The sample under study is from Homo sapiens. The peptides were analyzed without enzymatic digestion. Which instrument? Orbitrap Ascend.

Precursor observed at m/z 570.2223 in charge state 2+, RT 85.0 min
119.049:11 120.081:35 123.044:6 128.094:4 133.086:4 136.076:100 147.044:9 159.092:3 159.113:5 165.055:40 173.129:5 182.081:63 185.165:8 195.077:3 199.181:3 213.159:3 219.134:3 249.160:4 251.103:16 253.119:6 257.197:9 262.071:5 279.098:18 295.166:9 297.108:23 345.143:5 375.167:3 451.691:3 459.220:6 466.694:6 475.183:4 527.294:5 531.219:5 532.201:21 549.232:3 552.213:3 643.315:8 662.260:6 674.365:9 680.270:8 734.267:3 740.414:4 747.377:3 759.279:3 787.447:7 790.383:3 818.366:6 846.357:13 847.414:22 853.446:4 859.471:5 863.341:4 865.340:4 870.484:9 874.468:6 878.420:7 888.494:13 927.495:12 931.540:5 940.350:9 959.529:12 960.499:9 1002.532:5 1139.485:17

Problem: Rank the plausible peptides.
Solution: {"QTDFGMYDY": 0.99}

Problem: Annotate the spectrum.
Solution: 182.081 = y1, 297.108 = y2, 345.143 = b3, 549.232 = b5, 680.270 = b6, 279.098 = y2-H2O, 475.183 = b4-NH3, 531.219 = b5-H2O, 532.201 = b5-NH3, 662.260 = b6-H2O, 940.350 = b8-H2O, 120.081 = F immonium, 136.076 = Y immonium

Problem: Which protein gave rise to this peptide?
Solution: Putative phosphatidylinositol 4-kinase alpha-like protein P2 (PI4KAP2, A4QPH2), residues 398 to 406 (other genes whose proteins hold it: 1).